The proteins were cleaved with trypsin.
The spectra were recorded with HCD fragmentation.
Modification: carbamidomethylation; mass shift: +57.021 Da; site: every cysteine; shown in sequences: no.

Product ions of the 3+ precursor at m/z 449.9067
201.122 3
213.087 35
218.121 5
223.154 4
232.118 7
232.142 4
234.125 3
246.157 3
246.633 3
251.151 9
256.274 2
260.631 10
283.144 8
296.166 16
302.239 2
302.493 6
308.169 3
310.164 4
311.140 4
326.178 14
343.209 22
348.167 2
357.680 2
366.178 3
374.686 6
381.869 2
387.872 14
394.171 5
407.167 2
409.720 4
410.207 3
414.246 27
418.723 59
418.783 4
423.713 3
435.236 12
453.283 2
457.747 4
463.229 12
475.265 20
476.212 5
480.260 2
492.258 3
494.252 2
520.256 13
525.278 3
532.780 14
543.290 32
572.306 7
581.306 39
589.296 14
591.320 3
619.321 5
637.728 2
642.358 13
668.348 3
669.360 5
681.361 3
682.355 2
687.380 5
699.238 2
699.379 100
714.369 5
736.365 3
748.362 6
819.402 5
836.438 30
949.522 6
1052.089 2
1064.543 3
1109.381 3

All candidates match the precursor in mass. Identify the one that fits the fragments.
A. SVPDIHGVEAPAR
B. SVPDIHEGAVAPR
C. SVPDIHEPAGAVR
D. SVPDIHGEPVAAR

It's A: SVPDIHGVEAPAR.

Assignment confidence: 99%
Annotated peaks: 246.157: y2, 343.209: y3, 414.246: y4, 543.290: y5, 642.358: y6, 699.379: y7, 836.438: y8, 418.723: y8++, 949.522: y9, 475.265: y9++, 1064.543: y10, 532.780: y10++, 581.306: y11++, 387.872: y11+++, 525.278: y5-H2O, 682.355: y7-NH3, 409.720: y8-H2O++, 410.207: y8-NH3++, 213.087: int. PD, 223.154: int. IH-CO, 251.151: int. IH, 308.169: int. IHG, 366.178: int. DIH, 463.229: int. PDIH, 520.256: int. PDIHG, 619.321: int. PDIHGV